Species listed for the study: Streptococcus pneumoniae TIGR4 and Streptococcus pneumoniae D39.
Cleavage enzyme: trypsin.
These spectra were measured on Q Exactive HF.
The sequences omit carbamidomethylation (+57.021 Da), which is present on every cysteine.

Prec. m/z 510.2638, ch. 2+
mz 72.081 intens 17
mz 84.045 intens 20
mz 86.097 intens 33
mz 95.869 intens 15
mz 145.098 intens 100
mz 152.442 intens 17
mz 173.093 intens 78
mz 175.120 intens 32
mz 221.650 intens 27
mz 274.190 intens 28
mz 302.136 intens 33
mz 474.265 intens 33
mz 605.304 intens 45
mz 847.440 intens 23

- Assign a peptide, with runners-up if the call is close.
  TAELMAEVR [confident, 99%]

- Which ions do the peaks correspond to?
  72.081,imm(V)
84.045,imm(E-H2O)
86.097,imm(L/I)
145.098,a2+
173.093,b2+
175.120,y1+
274.190,y2+
302.136,b3+
474.265,y4+
605.304,y5+
847.440,y7+